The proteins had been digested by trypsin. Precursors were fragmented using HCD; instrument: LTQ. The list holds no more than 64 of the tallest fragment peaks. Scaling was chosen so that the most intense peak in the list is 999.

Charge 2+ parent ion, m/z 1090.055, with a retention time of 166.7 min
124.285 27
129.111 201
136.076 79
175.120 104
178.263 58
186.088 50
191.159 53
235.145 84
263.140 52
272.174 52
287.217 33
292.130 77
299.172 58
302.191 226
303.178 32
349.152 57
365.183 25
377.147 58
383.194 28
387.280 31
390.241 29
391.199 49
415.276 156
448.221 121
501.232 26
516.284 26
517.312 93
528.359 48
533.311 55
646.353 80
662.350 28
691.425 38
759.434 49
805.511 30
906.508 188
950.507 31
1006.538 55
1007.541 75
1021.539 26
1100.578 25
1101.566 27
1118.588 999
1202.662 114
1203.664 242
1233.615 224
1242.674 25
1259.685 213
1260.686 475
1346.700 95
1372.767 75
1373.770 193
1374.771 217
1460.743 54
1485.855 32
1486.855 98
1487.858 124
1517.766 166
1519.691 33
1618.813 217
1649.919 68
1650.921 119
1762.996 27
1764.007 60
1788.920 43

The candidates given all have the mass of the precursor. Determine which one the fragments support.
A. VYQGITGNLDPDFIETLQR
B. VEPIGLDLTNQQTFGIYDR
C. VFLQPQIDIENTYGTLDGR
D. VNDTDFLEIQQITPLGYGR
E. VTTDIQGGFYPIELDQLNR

Answer: A

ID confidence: very high
Peaks accounted for:
m/z 136.076: imm. Y
m/z 175.120: y1
m/z 186.088: int(QG)
m/z 235.145: a2
m/z 263.140: b2
m/z 292.130: int(YQ)
m/z 299.172: int(QGI)
m/z 303.178: y2
m/z 349.152: int(YQG)
m/z 391.199: b3
m/z 448.221: b4
m/z 517.312: y4
m/z 646.353: y5
m/z 662.350: b6
m/z 759.434: y6
m/z 906.508: y7
m/z 1021.539: y8
m/z 1100.578: y9-H2O
m/z 1101.566: y9-NH3
m/z 1118.588: y9
m/z 1233.615: y10
m/z 1346.700: y11
m/z 1460.743: y12
m/z 1517.766: y13
m/z 1618.813: y14
m/z 1788.920: y16